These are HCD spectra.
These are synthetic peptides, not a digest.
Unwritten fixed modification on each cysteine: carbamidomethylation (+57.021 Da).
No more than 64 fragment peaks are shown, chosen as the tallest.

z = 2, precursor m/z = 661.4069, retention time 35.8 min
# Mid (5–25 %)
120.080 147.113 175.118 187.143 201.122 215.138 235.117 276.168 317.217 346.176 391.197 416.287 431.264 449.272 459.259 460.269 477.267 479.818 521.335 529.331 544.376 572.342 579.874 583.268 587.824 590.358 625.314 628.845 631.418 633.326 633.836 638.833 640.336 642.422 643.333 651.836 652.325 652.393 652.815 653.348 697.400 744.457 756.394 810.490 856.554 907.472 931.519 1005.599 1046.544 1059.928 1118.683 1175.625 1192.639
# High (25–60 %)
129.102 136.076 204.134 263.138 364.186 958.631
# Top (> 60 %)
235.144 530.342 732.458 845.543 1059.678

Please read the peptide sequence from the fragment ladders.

Precursor m/z = 661.4069, charge = 2+, neutral mass = 1320.799 Da.

y-ion ladder, read starting at the C-terminus, from H2O plus a proton (19.018):
y1 147.113: +128.095 = K
y2 204.134: +57.021 = G
y3 317.217: +113.083 = L/I
y4 416.287: +99.070 = V
y5 544.376: +128.089 = K
y6 631.418: +87.042 = S
y7 732.458: +101.040 = T
y8 845.543: +113.085 = L/I
y9 958.631: +113.088 = L/I
y10 1059.678: +101.047 = T
MH+ - last y ion: 262.13 = a gap that may be V + Y (this step gives no order)

Beginning at a proton (1.007), read the b ions from the N-terminus:
b2 263.138: +262.131 = a gap that may be V + Y (this step gives no order)
b3 364.186: +101.048 = T
b4 477.267: +113.081 = L/I
b5 590.358: +113.091 = L/I
b? 1005.599: +415.241 = residues left unassigned
b? 1118.683: +113.084 = L/I
Gap between the last b ion and the whole peptide (MH+, less water): 185.11 = a gap that may be G + K (this step gives no order)

What the steps support is <262.131>TLLTSKVLGK; they leave the rest open. L = Leu or Ile.

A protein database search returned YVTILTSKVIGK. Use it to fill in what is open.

The gap of 262.131 is YV, calculated 262.132.
Total: 1320.802 Da calculated, 1320.799 Da from the precursor.

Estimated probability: 99%
Peak identities: 129.10 y1-H2O+, 136.08 Imm-Y, 147.11 y1+, 187.14 internal-TI-CO, 201.12 internal-VT, 204.13 y2+, 215.14 internal-TI, 235.14 a2+, 263.14 b2+, 317.22 y3+, 346.18 b3-H2O+, 364.19 b3+, 416.29 y4+, 459.26 b4-H2O+, 477.27 b4+, 479.82 y9++, 521.34 y10-H2O++, 530.34 y10++, 544.38 y5+, 572.34 b5-H2O+, 579.87 y11++, 590.36 b5+, 631.42 y6+, 652.39 precursor-H2O++, 732.46 y7+, 845.54 y8+, 958.63 y9+, 1005.60 b9+, 1059.68 y10+, 1118.68 b10+